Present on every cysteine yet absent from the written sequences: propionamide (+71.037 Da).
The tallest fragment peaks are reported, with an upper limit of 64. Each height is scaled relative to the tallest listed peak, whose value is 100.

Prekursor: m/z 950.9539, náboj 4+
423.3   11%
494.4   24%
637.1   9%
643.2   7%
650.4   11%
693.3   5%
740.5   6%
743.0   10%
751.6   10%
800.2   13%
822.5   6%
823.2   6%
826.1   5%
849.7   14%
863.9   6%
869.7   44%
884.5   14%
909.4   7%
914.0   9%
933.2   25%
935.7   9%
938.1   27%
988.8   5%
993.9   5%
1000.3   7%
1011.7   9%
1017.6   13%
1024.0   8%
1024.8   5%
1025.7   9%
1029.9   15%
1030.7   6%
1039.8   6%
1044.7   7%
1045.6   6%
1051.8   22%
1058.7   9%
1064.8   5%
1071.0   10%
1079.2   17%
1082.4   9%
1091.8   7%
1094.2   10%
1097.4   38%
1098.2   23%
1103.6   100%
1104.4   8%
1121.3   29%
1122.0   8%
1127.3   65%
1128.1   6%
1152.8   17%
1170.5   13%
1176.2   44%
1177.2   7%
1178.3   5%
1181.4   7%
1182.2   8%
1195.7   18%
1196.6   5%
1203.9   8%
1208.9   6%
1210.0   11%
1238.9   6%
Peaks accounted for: y3 423.3; y6 650.4; y7 751.6; y8 822.5; y9 909.4; y12 1195.7; y18++ 938.1; y19++ 988.8; b13++ 743.0; b14++ 800.2; b15++ 849.7; b18++ 1029.9; b19++ 1079.2; b20++ 1152.8; b23+++ 869.7; b28+++ 1017.6; b32+++ 1127.3; b33+++ 1176.2; y4 or b4 494.4; y31-H2O+++ or b31-H2O+++ 1097.4; y31+++ or b31+++ 1103.6
Peptide: NIEHIPHEWGTAVNVQTMVFGNMGNDSATGVAFTR
Match probability: 99%
Other candidates: nothing close
PTMs: none; Chemical formula: C165H250N48O52S2; Precursor mass error: +0.8 ppm; Explained intensity: 56%; Bonds covered: 15 of 34; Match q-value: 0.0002; Measured neutral mass: 3799.786 Da; Order taken from the database: N1-V13, G21-M23, G24-D26, G30-A32, T34-R35

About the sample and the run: Recorded for this sample: run type: fraction series; organism: Methanosaeta and Candidatus Velamenicoccus archaeovorus (enrichment culture); material: cells; medium: methanogenic medium with limonene as carbon source; extract: 10 000 S pellet (10kS cells); fraction: gel slice 04. Proteolytic enzyme: trypsin. Spectra were recorded on LTQ Orbitrap Velos using CID fragmentation. Fragment m/z values are accurate only to about 0.5.